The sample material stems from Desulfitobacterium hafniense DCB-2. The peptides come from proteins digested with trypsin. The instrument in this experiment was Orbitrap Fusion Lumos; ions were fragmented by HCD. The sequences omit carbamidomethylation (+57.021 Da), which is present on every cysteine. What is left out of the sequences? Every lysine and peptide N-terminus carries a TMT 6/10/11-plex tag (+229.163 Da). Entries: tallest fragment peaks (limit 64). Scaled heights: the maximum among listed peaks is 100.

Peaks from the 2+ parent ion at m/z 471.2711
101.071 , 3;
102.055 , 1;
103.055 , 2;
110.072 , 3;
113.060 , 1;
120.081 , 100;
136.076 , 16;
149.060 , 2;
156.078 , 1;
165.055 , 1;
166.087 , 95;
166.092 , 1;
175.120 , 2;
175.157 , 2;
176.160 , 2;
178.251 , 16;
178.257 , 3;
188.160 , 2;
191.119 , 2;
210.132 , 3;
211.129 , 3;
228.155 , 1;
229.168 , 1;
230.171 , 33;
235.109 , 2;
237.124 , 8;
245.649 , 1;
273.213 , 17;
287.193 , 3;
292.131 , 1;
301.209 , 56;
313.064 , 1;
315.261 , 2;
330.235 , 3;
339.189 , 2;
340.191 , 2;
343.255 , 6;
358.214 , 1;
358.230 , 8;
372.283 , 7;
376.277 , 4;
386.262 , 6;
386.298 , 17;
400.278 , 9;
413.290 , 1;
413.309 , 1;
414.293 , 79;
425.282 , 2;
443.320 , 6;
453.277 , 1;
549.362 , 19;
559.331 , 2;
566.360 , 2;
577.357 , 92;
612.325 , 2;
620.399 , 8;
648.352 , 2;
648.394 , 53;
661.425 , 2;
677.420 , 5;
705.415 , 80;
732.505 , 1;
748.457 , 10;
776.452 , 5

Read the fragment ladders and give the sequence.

The neutral mass calculated from the precursor m/z 471.2711 and charge 2+ is 940.528 Da.

b ions in order from the N-terminus, measured from a proton (1.007):
b1 301.209: +300.202 = A with the terminal +229.16
b2 414.293: +113.084 = L/I
b3 577.357: +163.064 = Y
b4 648.394: +71.037 = A
b5 705.415: +57.021 = G
b6 776.452: +71.037 = A
Gap from the last b ion to MH+ - H2O: 147.07 = F

Record: peptide ALYAGAF, matched; mass 940.522 Da, calculated. Note that the steps do not separate L from I.

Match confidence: very likely
Fragment annotation:
- 166.087: y_1
- 237.124: y_2
- 301.209: b_1
- 414.293: b_2
- 577.357: b_3
- 648.394: b_4
- 705.415: b_5
- 776.452: b_6
- 273.213: a_1
- 386.298: a_2
- 549.362: a_3
- 620.399: a_4
- 677.420: a_5
- 748.457: a_6
- 235.109: internal-YA
- 292.131: internal-YAG
- 120.081: imm F
- 136.076: imm Y
- 230.171: cleaved tag